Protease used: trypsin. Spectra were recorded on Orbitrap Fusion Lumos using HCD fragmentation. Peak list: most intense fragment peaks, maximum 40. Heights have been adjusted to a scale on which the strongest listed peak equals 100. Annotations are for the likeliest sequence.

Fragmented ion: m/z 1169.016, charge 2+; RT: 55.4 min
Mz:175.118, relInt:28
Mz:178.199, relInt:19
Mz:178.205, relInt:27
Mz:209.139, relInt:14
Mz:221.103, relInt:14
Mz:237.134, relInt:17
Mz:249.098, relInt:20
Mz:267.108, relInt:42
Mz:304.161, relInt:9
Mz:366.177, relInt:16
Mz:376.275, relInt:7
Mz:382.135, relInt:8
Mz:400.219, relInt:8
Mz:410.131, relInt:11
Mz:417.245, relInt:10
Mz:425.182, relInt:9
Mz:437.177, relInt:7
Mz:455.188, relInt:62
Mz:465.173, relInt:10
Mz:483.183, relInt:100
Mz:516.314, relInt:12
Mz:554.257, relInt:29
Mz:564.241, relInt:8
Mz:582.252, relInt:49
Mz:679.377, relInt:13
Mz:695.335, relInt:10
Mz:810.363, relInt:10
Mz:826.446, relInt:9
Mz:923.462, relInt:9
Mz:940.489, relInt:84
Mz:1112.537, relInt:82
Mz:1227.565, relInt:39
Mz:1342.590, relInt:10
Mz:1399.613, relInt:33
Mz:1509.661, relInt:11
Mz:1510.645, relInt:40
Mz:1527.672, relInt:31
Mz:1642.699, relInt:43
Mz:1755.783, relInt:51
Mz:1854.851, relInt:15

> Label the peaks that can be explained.
175.118 -> y(1) +R | 304.161 -> y(2) +E | 417.245 -> y(3) +I | 516.314 -> y(4) +V | 679.377 -> y(5) +Y | 826.446 -> y(6) +F | 940.489 -> y(7) +N | 1112.537 -> y(9) +GD | 1227.565 -> y(10) +D | 1342.590 -> y(11) +D | 1399.613 -> y(12) +G | 1527.672 -> y(13) +Q | 1642.699 -> y(14) +D | 1755.783 -> y(15) +I | 1854.851 -> y(16) +V | 483.183 -> b(4) | 582.252 -> b(5) +V | 695.335 -> b(6) +I | 810.363 -> b(7) +D | 400.219 -> y(3)-NH3 | 923.462 -> y(7)-NH3 | 1509.661 -> y(13)-H2O | 1510.645 -> y(13)-NH3 | 465.173 -> b(4)-H2O | 564.241 -> b(5)-H2O | 455.188 -> a(4) | 554.257 -> a(5) | 209.139 -> int(HV-CO) | 237.134 -> int(HV) | 249.098 -> int(EH-H2O) | 267.108 -> int(EH) | 366.177 -> int(EHV) | 382.135 -> int(DEH) | 425.182 -> int(NFY)

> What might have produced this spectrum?
TDEHVIDQGDDGDNFYVIER, probability 99%

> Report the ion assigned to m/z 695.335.
m/z 695.335 represents b(6), namely the first 6 residues (TDEHVI), charge 1+.